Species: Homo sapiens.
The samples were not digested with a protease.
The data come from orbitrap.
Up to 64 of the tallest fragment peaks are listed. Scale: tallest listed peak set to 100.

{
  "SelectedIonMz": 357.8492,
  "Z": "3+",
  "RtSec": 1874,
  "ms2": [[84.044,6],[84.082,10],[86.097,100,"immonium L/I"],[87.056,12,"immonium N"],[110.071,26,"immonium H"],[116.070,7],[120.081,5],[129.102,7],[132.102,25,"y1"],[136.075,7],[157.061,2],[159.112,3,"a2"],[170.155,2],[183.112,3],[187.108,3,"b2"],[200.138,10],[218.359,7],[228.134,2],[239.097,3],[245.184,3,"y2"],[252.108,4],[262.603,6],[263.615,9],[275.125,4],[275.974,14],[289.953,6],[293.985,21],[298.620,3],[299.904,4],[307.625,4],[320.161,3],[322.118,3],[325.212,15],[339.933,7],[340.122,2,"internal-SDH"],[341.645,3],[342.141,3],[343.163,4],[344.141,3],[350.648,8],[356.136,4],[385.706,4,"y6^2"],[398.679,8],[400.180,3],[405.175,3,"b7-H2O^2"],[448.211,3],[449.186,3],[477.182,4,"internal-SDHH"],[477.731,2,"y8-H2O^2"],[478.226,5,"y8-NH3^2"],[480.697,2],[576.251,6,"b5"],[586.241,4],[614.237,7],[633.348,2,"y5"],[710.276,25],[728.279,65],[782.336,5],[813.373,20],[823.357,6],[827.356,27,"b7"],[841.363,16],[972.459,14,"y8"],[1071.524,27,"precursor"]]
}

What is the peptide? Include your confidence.
VSDHHHNLL (very high)

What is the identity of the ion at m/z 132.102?
Peak m/z 132.102 -> y1: the last residue (L), charge 1+.

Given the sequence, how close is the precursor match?
The calculated m/z comes out at 357.8492, for an error of 0.0 ppm.